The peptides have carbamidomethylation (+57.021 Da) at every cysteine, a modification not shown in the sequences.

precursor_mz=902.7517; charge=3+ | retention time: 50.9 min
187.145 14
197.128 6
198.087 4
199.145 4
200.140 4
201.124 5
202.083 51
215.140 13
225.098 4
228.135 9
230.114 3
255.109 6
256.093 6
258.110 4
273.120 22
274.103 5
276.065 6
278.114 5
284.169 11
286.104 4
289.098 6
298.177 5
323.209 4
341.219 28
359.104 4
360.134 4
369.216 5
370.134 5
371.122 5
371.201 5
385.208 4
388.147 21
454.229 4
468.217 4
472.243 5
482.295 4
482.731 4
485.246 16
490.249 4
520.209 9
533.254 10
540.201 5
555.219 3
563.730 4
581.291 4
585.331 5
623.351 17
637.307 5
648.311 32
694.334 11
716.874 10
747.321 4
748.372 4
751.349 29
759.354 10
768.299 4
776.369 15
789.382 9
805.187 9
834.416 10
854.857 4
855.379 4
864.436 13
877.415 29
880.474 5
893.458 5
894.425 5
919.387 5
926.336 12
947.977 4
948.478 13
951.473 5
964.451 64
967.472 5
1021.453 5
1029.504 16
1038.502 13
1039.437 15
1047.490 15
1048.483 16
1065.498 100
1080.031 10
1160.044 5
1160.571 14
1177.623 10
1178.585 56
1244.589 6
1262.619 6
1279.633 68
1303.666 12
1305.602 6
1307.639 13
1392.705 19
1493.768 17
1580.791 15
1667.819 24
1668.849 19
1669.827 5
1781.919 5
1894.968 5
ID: NSADCTYNLSSTLTLTSTQYNSHK
Confidence: 99%
Intensity explained: 68%; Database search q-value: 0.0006; Observed mass: 2705.233 Da; Specificity: one end was not made by the enzyme; Residues the ladder does not order: N1-S2, H23-K24
Identified fragments: 187.145 [int. TL-CO], 197.128 [int. TL-H2O], 200.140 [int. NL-CO], 201.124 [int. LS], 202.083 [b2+], 215.140 [int. TL], 225.098 [int. SH], 228.135 [int. NL], 230.114 [int. TQ], 255.109 [b3-H2O+], 256.093 [b3-NH3+], 273.120 [b3+], 274.103 [int. SAD], 276.065 [int. DC], 278.114 [int. YN], 284.169 [y2+], 370.134 [b4-H2O+], 371.122 [b4-NH3+], 371.201 [y3+], 388.147 [b4+], 468.217 [y4-NH3+], 482.731 [y8++], 485.246 [y4+], 533.254 [y9++], 581.291 [y10-NH3++], 648.311 [y5+], 759.354 [y6-NH3+], 776.369 [y6+], 834.416 [y15++], 877.415 [y7+], 926.336 [b8+], 947.977 [y17++], 964.451 [y8+], 1029.504 [y18++], 1047.490 [y9-H2O+], 1048.483 [y9-NH3+], 1065.498 [y9+], 1080.031 [y19++], 1160.044 [y20++], 1160.571 [y10-H2O+], 1178.585 [y10+], 1244.589 [y22-NH3++], 1262.619 [y11-NH3+], 1279.633 [y11+], 1392.705 [y12+], 1493.768 [y13+], 1580.791 [y14+], 1667.819 [y15+], 1894.968 [y17+]

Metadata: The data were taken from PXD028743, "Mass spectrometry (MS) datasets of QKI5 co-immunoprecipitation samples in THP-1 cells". Material from Homo sapiens was analysed. enzyme=trypsin. Acquired on Q Exactive with HCD.